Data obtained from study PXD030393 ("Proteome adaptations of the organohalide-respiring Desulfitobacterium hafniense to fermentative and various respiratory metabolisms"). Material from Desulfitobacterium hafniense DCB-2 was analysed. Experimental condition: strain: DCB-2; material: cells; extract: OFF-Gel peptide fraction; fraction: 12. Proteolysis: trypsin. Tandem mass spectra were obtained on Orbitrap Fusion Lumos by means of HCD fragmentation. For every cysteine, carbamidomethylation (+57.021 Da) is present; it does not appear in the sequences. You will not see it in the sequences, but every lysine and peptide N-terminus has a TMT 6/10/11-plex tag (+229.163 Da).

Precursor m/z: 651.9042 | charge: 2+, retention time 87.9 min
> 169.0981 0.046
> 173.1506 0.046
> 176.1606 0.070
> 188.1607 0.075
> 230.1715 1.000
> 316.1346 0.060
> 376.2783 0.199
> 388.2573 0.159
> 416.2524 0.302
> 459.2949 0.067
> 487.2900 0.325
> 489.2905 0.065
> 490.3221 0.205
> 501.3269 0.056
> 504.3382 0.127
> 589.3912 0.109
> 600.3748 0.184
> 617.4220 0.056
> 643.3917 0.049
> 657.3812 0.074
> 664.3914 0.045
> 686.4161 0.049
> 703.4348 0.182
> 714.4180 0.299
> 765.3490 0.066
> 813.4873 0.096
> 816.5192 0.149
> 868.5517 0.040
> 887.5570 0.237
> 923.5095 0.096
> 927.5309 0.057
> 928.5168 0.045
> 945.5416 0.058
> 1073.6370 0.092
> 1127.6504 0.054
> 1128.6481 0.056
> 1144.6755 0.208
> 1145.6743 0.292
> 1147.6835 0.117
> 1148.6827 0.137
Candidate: WALNVNK [0.99]
Theoretical neutral mass: 1301.7862 Da
Error: +5.9 ppm
Explained intensity: 64%
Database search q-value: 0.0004
Peak labels:
230.17 → tag ion
376.28 → y1
388.26 → a1
416.25 → b1
459.29 → a2
487.29 → b2
490.32 → y2
589.39 → y3
600.37 → b3
643.39 → parent-17^2
703.43 → y4
714.42 → b4
813.49 → b5
816.52 → y5
887.56 → y6
927.53 → b6